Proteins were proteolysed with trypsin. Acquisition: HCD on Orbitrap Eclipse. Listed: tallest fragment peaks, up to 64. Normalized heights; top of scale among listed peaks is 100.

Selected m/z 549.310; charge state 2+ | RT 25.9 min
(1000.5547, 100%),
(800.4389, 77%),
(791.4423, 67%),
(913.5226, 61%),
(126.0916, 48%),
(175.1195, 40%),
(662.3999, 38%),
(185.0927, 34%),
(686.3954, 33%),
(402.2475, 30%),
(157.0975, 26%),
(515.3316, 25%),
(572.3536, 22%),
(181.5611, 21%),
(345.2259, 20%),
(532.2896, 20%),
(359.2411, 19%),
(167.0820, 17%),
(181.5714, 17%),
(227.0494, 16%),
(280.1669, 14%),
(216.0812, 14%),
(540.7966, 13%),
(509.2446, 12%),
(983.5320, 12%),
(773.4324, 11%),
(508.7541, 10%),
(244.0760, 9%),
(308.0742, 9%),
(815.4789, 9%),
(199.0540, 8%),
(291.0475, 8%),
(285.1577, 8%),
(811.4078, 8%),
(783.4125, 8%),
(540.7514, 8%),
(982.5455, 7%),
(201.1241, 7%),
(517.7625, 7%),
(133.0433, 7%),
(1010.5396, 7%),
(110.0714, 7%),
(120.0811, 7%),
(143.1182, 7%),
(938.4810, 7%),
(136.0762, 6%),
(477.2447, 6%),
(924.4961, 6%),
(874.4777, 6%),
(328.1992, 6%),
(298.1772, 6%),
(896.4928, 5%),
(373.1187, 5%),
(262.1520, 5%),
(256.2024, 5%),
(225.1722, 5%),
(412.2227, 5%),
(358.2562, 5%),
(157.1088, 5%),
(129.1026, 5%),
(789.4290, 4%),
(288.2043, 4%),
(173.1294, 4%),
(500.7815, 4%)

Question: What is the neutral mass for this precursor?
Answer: 1096.605 Da, from (m/z − 1.00728) × 2.

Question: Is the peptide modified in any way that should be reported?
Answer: Yes. Present: acetylation on K6.

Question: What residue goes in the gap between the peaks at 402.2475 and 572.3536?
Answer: A gap of 170.1061 fits lysine (K) with acetylation, residue mass 170.1055.

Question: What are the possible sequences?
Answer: PSLNNK(ac)GGIR - 99%

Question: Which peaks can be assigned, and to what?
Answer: K(ac)-NH3 immonium 126.0916; K(ac) immonium 143.1182; a2 157.0975; y1-H2O 157.1088; b2-H2O 167.0820; SL-CO internal 173.1294; y1 175.1195; b2 185.0927; SL internal 201.1241; b3-H2O 280.1669; NK(ac) internal 285.1577; y2 288.2043; b3 298.1772; y3-NH3 328.1992; y3 345.2259; y4 402.2475; b4 412.2227; y9^2 500.7815; precursor-NH3^2 540.7966; y5 572.3536; y6 686.3954; y7-NH3 783.4125; y7 800.4389; y8-NH3 896.4928; y8 913.5226; y9-H2O 982.5455; y9-NH3 983.5320; y9 1000.5547

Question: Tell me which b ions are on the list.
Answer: b2, b3 and b4.

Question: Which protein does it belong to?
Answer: Protein WHI4 (WHI4, Q07655), residues 610 to 619.